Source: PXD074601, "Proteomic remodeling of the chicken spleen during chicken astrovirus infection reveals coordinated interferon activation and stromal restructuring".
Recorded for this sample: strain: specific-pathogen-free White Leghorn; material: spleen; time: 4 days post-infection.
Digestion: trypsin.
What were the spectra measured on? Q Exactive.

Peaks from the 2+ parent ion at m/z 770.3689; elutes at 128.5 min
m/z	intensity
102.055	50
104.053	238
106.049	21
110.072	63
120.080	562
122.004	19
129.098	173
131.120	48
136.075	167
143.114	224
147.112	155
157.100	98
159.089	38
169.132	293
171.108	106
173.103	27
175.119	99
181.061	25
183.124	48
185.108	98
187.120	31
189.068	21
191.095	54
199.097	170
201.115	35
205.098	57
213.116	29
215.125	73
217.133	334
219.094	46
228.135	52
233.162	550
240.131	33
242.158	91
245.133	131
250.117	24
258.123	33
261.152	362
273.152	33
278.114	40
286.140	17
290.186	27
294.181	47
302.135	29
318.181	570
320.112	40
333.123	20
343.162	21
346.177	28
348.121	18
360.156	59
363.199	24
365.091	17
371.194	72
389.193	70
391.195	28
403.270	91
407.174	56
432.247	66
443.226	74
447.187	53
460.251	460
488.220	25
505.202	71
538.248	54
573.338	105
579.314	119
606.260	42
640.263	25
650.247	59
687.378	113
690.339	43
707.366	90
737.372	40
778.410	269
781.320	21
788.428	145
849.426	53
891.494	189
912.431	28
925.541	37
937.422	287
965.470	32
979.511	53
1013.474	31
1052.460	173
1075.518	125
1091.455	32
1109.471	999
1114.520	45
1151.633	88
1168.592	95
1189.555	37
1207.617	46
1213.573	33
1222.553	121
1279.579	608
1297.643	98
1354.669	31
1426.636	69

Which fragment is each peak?
175.119: y1 +R, 363.199: y3 +TS, 460.251: y4 +P, 573.338: y5 +L, 687.378: y6 +N, 788.428: y7 +T, 937.422: y8 +C(mmts), 1109.471: y10 +GD, 1222.553: y11 +I, 1279.579: y12 +G, 1426.636: y13 +F, 318.181: b3 +IFG, 443.226: y4-NH3, 1091.455: y10-H2O, 233.162: a2, 290.186: a3, 205.098: internal FG, 228.135: internal NL, 286.140: internal IGD, 343.162: internal GIGD, 120.080: Imm-F

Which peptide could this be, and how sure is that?
IFGIGDC(mmts)TNLPTSR (prob. 99%)

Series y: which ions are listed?
y1, y3, y4, y5, y6, y7, y8, y10, y11, y12 and y13.

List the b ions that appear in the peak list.
b3.